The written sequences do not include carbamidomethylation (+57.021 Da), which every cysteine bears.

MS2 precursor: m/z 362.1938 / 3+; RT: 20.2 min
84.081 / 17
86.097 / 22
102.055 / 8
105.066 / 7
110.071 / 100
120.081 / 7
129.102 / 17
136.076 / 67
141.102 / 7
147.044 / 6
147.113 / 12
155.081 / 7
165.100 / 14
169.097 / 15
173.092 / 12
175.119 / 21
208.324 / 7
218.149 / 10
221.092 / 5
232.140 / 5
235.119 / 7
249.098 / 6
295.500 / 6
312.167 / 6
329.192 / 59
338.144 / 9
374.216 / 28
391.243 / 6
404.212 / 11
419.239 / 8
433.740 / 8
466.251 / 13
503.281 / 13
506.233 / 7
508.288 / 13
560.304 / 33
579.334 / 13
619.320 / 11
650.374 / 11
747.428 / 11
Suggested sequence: AEHPALHPGR (very high)
Mods: none | Calculated mass: 1083.5574 Da | Precursor mass error: +2.0 ppm | Stretches of unproven order: A1-E2
Assigned peaks: 175.119 -> y_1 +R; 232.140 -> y_2 +G; 329.192 -> y_3 +P; 165.100 -> y_3++; 466.251 -> y_4 +H; 579.334 -> y_5 +L; 650.374 -> y_6 +A; 747.428 -> y_7 +P; 374.216 -> y_7++; 295.500 -> y_8+++ +H; 338.144 -> b_3 +AEH; 506.233 -> b_5 +PA; 619.320 -> b_6 +L; 312.167 -> y_3-NH3; 173.092 -> a_2; 141.102 -> internal PA-CO; 155.081 -> internal PG; 169.097 -> internal PA; 235.119 -> internal HP; 419.239 -> internal HPAL; 86.097 -> imm L/I; 102.055 -> imm E; 110.071 -> imm H

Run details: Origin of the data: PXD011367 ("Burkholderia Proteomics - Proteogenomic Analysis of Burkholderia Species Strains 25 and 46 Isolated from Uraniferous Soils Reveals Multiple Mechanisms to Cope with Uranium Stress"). The sample was taken from Burkholderia sp. H5.7(2011). Protein cleavage by trypsin. Data acquired on Q Exactive.